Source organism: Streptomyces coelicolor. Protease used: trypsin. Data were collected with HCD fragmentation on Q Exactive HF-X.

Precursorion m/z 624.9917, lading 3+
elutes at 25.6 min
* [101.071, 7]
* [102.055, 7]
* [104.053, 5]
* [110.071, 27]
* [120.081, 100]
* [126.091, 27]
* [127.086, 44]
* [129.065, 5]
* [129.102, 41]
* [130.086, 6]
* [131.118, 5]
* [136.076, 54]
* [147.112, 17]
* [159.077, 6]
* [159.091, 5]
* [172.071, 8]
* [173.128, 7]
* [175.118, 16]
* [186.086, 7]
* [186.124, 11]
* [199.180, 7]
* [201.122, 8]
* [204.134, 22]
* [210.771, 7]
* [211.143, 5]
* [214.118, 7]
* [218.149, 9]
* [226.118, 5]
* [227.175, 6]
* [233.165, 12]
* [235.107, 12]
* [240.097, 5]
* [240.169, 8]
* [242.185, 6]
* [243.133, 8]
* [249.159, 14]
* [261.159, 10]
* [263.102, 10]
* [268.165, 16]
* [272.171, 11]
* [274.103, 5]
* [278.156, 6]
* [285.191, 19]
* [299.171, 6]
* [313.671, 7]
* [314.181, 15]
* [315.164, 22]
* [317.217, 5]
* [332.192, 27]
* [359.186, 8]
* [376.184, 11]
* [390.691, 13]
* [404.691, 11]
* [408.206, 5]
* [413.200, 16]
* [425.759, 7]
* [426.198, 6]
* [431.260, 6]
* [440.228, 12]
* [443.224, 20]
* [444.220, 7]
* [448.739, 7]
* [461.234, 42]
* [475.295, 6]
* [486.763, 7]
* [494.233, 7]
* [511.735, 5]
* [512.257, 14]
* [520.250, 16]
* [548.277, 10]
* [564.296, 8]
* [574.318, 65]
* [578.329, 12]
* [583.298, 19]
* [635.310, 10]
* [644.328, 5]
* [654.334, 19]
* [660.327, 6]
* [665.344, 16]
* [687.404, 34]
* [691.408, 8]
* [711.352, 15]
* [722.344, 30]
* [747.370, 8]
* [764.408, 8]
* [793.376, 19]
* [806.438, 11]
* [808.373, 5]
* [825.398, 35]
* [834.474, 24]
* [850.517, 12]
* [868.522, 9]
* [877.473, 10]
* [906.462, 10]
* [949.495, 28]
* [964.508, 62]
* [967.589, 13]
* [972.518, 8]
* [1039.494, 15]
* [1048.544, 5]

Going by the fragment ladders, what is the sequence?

With a charge of 3+, the precursor at m/z 624.9917 amounts to 1871.953 Da as a neutral molecule.

y series, read from the C-terminus, beginning at water plus a proton (19.018):
y1 147.112: +128.094 = K
y2 204.134: +57.022 = G
y3 332.192: +128.058 = Q
y4 461.234: +129.042 = E
y5 574.318: +113.084 = L/I
y6 687.404: +113.086 = L/I
y7 834.474: +147.070 = F
y8 949.495: +115.021 = D
Gap from the last y ion to MH+: 923.47 = a gap, left open

b series, N-terminal residue first, counted from a proton (1.007):
b 512.257: +511.250 = a gap, left open
b 583.298: +71.041 = A
b 654.334: +71.036 = A
b 711.352: +57.018 = G
b 825.398: +114.046 = N
b 1039.494: +214.096 = possibly D + V (order not shown)

Given the precursor mass, the b ion at 825.398 and the y ion at 949.495 break bonds that are 99.07 apart: V

Putting the steps together: {511.250}AAGNVDFLLEQGK. This is not a full sequence. Any L could be I.

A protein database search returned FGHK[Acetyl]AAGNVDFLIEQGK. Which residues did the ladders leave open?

511.250 = FGHK[Acetyl] (calculated 511.254)
The whole peptide comes to 1871.953 Da, against 1871.953 measured.

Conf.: very high, 99%
Assignments:
m/z 147.112: y1+
m/z 204.134: y2+
m/z 332.192: y3+
m/z 461.234: y4+
m/z 574.318: y5+
m/z 687.404: y6+
m/z 834.474: y7+
m/z 949.495: y8+
m/z 512.257: b4+
m/z 583.298: b5+
m/z 654.334: b6+
m/z 711.352: b7+
m/z 825.398: b8+
m/z 413.200: b8++
m/z 1039.494: b10+
m/z 520.250: b10++
m/z 129.102: y1-H2O+
m/z 130.086: y1-NH3+
m/z 186.124: y2-H2O+
m/z 314.181: y3-H2O+
m/z 315.164: y3-NH3+
m/z 443.224: y4-H2O+
m/z 808.373: b8-NH3+
m/z 404.691: b8-NH3++
m/z 906.462: b9-H2O+
m/z 511.735: b10-NH3++
m/z 129.065: AG internal
m/z 172.071: GN internal
m/z 186.086: QG internal
m/z 199.180: LI-CO internal
m/z 214.118: NV internal
m/z 227.175: LI internal
m/z 233.165: FL-CO internal
m/z 235.107: DF-CO internal
m/z 243.133: IE internal
m/z 261.159: FL internal
m/z 263.102: DF internal
m/z 376.184: DFL internal
m/z 101.071: imm. Q
m/z 102.055: imm. E
m/z 110.071: imm. H
m/z 120.081: imm. F
m/z 126.091: imm. K(ac)-NH3